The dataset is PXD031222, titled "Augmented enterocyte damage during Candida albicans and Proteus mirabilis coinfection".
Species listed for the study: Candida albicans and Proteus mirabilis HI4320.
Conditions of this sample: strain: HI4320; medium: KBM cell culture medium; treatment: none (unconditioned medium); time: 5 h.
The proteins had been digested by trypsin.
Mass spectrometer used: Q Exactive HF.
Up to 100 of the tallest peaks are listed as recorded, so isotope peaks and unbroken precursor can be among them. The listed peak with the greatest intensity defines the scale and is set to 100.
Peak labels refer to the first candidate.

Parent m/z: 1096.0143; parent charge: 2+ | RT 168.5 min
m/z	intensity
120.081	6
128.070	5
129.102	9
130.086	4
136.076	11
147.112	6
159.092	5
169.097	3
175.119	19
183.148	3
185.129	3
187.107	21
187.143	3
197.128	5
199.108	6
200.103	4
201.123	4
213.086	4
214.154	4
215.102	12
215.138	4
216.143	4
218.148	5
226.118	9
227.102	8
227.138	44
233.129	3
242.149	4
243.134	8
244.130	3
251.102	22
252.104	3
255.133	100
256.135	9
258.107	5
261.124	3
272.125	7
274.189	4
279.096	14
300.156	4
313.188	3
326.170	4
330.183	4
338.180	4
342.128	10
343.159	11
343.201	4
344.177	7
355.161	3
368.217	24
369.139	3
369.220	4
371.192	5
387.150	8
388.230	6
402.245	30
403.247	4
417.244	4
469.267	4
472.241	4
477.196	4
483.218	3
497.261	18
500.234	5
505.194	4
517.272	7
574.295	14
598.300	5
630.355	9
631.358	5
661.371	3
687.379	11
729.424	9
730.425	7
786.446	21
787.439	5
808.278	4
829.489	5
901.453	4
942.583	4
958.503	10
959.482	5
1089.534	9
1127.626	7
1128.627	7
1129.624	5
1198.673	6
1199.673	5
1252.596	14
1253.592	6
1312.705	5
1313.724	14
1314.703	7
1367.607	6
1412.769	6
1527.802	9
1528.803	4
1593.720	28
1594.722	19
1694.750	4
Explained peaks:
immonium Y: 136.076
y1: 175.119
internal DV-CO: 187.107
internal TP: 199.108
internal DV: 215.102
internal EI-CO: 215.138
internal PE: 227.102
a2: 227.138
internal EI: 243.134
internal DY-CO: 251.102
internal DY-CO isotope: 252.104
b2: 255.133
b2 isotope: 256.135
internal GDV: 272.125
internal DY: 279.096
internal PED: 342.128
internal DLN: 343.159
b3: 368.217
b3 isotope: 369.220
y3: 402.245
y3 isotope: 403.247
a4: 469.267
b4: 497.261
internal PEDY: 505.194
y4: 517.272
y5: 574.295
y6: 687.379
y7: 786.446
y9: 958.503
y10: 1089.534
y11: 1252.596
y11 isotope: 1253.592
y14: 1593.720
y14 isotope: 1594.722
Match: [Delta:H(2)C(2)]-VEIETPEDYMGDVIGDLNR
Confidence: fairly high, 85%
PTMs: an acetaldehyde adduct on the N-terminus | Theoretical neutral mass: 2190.0151 Da | Precursor mass error: -0.5 ppm | Explained intensity: 62% | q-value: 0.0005 | Organism: Proteus mirabilis | Observed mass: 2190.014 Da | Order taken from the database: V1-E2, P6-D8, G11-D12, L17-N18